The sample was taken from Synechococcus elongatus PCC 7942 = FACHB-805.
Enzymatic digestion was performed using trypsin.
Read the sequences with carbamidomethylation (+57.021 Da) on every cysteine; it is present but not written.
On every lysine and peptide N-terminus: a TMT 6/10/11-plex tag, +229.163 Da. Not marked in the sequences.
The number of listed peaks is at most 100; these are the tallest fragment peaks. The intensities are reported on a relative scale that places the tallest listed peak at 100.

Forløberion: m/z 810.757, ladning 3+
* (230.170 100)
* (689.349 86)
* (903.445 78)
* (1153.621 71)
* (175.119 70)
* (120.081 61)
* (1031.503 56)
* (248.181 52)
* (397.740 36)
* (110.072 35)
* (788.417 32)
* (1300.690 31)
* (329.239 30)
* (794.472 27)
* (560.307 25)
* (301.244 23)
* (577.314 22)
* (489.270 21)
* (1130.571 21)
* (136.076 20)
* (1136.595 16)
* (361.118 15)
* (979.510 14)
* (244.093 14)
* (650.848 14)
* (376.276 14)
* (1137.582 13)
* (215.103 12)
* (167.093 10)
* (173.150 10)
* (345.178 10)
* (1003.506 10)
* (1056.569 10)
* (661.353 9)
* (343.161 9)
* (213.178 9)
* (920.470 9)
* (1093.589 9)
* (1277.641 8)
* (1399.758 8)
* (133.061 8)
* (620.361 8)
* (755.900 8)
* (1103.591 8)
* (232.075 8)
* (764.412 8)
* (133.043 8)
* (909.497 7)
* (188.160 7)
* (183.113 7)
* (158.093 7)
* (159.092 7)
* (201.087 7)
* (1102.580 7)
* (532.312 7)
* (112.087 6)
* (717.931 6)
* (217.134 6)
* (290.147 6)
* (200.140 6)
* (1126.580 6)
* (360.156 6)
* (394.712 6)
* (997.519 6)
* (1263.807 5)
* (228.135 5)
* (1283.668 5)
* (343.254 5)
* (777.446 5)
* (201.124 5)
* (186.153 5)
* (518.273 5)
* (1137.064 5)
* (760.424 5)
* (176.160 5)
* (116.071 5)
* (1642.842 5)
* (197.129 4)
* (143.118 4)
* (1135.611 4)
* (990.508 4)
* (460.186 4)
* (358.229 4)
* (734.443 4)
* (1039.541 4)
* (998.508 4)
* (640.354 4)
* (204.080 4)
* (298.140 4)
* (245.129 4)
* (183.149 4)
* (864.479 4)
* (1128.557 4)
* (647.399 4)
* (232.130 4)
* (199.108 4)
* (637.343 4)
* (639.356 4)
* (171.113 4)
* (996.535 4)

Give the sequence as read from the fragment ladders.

Precursor neutral mass is 2429.249 Da (m/z 810.757, charge state 3+).

y ladder as read from the C-terminus, with water plus a proton (19.018) as the base:
y1 175.119: +156.101 = R
y2 290.147: +115.028 = D
y3 647.399: +357.252 = K(+229.16)
y4 794.472: +147.073 = F
y5 909.497: +115.025 = D
y6 1056.569: +147.072 = F
y7 1153.621: +97.052 = P
y8 1300.690: +147.069 = F
y9 1399.758: +99.068 = V
y11 1642.842: +243.084 = a gap that fits D + Q, or E + N, or G + W (order open)
How far from the last y ion to MH+? 787.41 = a gap that this step does not resolve

b series, reading in from the N-terminus, initial value a proton (1.007):
b1 329.239: +328.232 = V with the terminal +229.16
b2 489.270: +160.031 = C(+57.02)
b3 560.307: +71.037 = A
b4 689.349: +129.042 = E
b5 788.417: +99.068 = V
b6 903.445: +115.028 = D
b7 1031.503: +128.058 = Q
b8 1130.571: +99.068 = V
b9 1277.641: +147.070 = F

The peptide in the match is VCAEVDQVFPFDFKDR, at 2429.246 Da by calculation.

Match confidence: confident, 99%
Matched peaks: tag ion (230.170), b4 (689.349), b6 (903.445), y7 (1153.621), y1 (175.119), immonium F (120.081), b7 (1031.503), y4 2+ (397.740), b5 (788.417), y8 (1300.690), b1 (329.239), y4 (794.472), b3 (560.307), a1 (301.244), y7 2+ (577.314), b2 (489.270), b8 (1130.571), y7-NH3 (1136.595), internal CAE (361.118), internal PFDFKD (979.510), internal DQ (244.093), y8 2+ (650.848), internal VD (215.103), a7 (1003.506), y6 (1056.569), a4 (661.353), internal VDQ (343.161), b9 (1277.641), y9 (1399.758), internal DFK (620.361), y10-NH3 2+ (755.900), a8 M+1 (1103.591), internal CA (232.075), y10 2+ (764.412), immonium C(cam) (133.043), y5 (909.497), y1-NH3 (158.093), internal AE (201.087), a8 (1102.580), a3 (532.312), immonium R-NH3 (112.087), internal FP-CO (217.134), y2 (290.147), internal QV-CO (200.140), internal PFD (360.156), internal QV (228.135), y8-NH3 (1283.668), y4-NH3 (777.446), a5 (760.424), y11 (1642.842), y7-H2O (1135.611), internal CAEV (460.186), y6-NH3 (1039.541), internal CA-CO (204.080), internal FP (245.129), internal PFDFK (864.479), y3 (647.399)